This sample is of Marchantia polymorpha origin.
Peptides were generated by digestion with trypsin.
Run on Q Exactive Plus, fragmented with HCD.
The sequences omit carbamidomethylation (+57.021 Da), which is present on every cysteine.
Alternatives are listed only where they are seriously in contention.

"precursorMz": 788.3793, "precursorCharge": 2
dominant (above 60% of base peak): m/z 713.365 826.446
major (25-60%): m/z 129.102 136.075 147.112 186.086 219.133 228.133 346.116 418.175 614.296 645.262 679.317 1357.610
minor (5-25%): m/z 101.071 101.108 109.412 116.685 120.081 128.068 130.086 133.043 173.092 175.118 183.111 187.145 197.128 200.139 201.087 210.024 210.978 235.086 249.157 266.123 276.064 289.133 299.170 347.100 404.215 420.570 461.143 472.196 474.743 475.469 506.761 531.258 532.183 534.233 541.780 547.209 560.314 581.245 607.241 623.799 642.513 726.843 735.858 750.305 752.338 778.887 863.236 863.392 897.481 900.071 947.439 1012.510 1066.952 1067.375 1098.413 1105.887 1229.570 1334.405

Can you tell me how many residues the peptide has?
Peptide length = 14 residues.

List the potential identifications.
CKQ[+0.9840]PVVIADCGQLS
Est. probability: 98%
Other possibilities: -

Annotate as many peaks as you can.
219.13 y(2) +LS, 404.22 y(4) +GQ, 750.31 y(7) +ADC, 863.39 y(8) +I, 289.13 b(2) +CK, 418.18 b(3) +Q[+0.9840], 614.30 b(5) +PV, 713.37 b(6) +V, 826.45 b(7) +I, 897.48 b(8) +A, 1012.51 b(9) +D, 506.76 b(9)++, 1229.57 b(11) +CG, 1357.61 b(12) +Q, 679.32 b(12)++, 735.86 b(13)++ +L, 547.21 y(5)-NH3, 726.84 b(13)-H2O++, 133.04 a(1), 299.17 int. GQL, 346.12 int. CGQ, 347.10 int. ADC, 461.14 int. DCGQ, 101.07 Imm-Q, 101.11 Imm-K

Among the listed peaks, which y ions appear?
y2, y4, y7 and y8.

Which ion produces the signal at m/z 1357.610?
Identity of m/z 1357.610: b(12) - the first 12 residues (CKQPVVIADCGQ), charge 1+.

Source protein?
Peptidyl-prolyl cis-trans isomerase (AXG93_3932s1030, A0A176VHH1), residues 162 to 175.